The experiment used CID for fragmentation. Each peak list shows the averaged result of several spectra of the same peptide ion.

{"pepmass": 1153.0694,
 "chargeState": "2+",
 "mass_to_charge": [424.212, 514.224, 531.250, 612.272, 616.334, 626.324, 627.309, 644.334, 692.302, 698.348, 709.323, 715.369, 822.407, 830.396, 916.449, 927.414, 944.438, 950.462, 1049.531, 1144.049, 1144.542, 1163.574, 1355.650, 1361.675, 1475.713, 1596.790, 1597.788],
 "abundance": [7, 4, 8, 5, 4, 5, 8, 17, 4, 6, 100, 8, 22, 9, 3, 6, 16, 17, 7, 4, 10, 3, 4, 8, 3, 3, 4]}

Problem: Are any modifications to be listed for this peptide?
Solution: None.

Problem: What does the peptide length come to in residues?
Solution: 21 residues.

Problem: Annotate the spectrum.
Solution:
424.212  y3 +YNK
612.272  y5 +GM
709.323  y6 +P
822.407  y7 +L
950.462  y8 +Q
1049.531  y9 +V
1163.574  y10 +N
1361.675  y12 +PT
1475.713  y13 +N
531.250  b5
644.334  b6 +I
715.369  b7 +A
830.396  b8 +D
944.438  b9 +N
1355.650  b13
1596.790  b15 +QL
692.302  y6-NH3
514.224  b5-NH3
626.324  b6-H2O
627.309  b6-NH3
698.348  b7-NH3
927.414  b9-NH3
616.334  a6
916.449  a9
1144.049  prec-H2O++
1144.542  prec-NH3++
1597.788  b15 13C

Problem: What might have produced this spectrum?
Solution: ATLMNIADNPTNVQLPGMYNK, probability 0.99

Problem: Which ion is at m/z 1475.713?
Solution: m/z 1475.713 is identified as y13, representing the last 13 residues (NPTNVQLPGMYNK), charge 1+.

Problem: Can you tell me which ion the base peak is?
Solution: Ion y6 is the peak at m/z 709.323: the last 6 residues (PGMYNK), charge 1+.

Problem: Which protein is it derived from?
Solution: Ribulose bisphosphate carboxylase/oxygenase activase, chloroplastic (RCA1, Q9ZT00), residues 248 to 268.

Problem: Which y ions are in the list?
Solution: y3, y5, y6, y7, y8, y9, y10, y12 and y13.